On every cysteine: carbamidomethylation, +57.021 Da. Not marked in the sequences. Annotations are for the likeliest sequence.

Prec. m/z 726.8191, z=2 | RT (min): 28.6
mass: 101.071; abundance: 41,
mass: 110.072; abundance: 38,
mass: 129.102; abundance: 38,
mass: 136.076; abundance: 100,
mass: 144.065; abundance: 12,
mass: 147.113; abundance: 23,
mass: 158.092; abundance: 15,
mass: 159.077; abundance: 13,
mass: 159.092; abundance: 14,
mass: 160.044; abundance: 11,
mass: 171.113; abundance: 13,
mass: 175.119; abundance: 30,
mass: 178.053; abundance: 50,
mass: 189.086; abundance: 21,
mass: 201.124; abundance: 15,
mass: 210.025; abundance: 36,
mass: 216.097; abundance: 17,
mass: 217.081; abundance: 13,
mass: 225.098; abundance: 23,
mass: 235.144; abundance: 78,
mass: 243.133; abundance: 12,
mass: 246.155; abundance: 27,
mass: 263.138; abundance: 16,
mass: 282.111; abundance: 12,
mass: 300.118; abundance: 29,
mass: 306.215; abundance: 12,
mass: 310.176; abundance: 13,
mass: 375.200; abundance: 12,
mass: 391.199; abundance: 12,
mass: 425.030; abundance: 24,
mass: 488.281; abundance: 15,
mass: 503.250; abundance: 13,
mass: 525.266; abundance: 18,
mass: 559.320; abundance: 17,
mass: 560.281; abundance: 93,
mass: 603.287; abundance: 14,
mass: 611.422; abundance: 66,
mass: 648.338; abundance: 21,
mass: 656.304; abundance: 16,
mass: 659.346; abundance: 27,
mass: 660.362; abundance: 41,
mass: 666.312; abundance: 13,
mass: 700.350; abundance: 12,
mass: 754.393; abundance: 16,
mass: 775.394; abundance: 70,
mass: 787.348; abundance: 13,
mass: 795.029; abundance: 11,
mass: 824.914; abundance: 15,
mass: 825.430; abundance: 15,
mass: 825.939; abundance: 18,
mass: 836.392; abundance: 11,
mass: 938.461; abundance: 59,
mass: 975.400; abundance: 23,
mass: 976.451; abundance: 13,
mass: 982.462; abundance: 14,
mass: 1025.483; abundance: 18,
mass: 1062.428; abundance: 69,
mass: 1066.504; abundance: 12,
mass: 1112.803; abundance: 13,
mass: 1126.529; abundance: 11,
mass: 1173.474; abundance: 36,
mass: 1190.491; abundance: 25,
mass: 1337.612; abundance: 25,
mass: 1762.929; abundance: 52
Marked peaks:
Imm-Y	136.076
a2	235.144
y9	1062.428
Imm-Q	101.071
y1-H2O	129.102
y10-NH3	1173.474
y10	1190.491
y1	147.113
y8	975.400
y4	525.266
y5	656.304
b2	263.138
y2	310.176
y6	787.348
b3	391.199
Possible identities:
- YVQSGMMMSQYK	near certain
Modifications: none
Precursor error: -0.7 ppm
Matched intensity: 31%
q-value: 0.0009
Order not fixed by the main ion series: Y1-V2, G5-M6, S9-Q10

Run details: The digestion used trypsin. Tandem mass spectra were obtained on Q Exactive Plus.